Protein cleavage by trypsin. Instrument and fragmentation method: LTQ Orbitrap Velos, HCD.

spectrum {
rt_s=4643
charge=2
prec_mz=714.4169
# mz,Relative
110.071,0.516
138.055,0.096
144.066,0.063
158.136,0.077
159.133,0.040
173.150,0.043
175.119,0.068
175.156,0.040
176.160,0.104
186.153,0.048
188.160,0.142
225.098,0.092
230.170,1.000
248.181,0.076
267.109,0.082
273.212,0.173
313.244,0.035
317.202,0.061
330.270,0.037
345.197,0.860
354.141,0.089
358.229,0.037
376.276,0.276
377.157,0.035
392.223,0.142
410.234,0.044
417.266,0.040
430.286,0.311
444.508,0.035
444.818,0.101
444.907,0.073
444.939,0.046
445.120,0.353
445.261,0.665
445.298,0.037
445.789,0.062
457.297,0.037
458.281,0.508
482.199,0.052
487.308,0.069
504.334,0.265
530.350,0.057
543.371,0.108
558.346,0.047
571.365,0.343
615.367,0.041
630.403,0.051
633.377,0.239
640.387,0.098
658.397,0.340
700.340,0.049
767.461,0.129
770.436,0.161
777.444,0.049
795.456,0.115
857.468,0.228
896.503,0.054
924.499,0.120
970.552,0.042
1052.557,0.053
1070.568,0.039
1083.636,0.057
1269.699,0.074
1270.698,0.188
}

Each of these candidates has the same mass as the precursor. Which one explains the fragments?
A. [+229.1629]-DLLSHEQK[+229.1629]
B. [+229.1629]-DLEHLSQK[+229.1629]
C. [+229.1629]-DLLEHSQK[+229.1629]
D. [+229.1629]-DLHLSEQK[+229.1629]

Candidate A.

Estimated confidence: very strong, 99%
Fragment annotation:
whole tag: 230.170
b1: 345.197
H immonium: 110.071
b2: 458.281
b3: 571.365
b4: 658.397
a2: 430.286
y1: 376.276
y2: 504.334
y3: 633.377
y5: 857.468
y4: 770.436
a5: 767.461
b6: 924.499
b5: 795.456
a3: 543.371
b4-18: 640.387
internal SH: 225.098
internal SHE: 354.141
internal HE: 267.109
y2-17: 487.308
a1: 317.202
y7: 1083.636
a6: 896.503
b7: 1052.557
internal SHEQ: 482.199
a4: 630.403
b5-18: 777.444
y6: 970.552
y3-18: 615.367